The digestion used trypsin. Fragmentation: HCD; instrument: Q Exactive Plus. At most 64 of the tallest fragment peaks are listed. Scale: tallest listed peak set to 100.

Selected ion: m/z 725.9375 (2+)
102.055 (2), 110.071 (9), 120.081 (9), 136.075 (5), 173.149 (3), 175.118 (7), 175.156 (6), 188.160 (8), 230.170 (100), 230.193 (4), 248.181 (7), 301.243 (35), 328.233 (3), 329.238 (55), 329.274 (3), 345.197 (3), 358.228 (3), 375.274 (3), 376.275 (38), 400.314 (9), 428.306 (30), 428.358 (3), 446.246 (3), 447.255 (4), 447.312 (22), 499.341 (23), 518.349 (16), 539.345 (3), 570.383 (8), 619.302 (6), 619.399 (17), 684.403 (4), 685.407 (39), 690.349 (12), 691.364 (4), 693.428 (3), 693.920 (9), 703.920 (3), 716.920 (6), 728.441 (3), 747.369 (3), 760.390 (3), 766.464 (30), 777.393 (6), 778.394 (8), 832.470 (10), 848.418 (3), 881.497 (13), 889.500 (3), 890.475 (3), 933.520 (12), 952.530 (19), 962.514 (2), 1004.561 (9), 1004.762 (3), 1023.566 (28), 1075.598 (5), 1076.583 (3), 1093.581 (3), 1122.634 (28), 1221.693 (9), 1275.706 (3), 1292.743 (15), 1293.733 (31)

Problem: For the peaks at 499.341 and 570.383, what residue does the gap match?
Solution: Gap of 71.042 observed, consistent with residue mass 71.037 for alanine (A).

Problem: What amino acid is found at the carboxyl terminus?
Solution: Lysine [K].

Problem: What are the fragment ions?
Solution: 376.275 = y1 +K[+229.1629]; 447.312 = y2 +A; 518.349 = y3 +A; 619.399 = y4 +T; 766.464 = y5 +F; 881.497 = y6 +D; 952.530 = y7 +A; 1023.566 = y8 +A; 1122.634 = y9 +V; 329.238 = b1 +[+229.1629]-V; 428.306 = b2 +V; 499.341 = b3 +A; 570.383 = b4 +A; 685.407 = b5 +D; 832.470 = b6 +F; 933.520 = b7 +T; 1004.561 = b8 +A; 1075.598 = b9 +A; 301.243 = a1; 400.314 = a2; 120.081 = immonium F; 230.170 = tag ion

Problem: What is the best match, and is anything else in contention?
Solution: [+229.1629]-VVAADFTAAK[+229.1629] (99%)

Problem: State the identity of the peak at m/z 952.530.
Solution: That peak, m/z 952.530, is y7: the last 7 residues (ADFTAAK), charge 1+.

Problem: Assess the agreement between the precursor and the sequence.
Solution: m/z calculated: 725.9371. Resulting error: +0.5 ppm.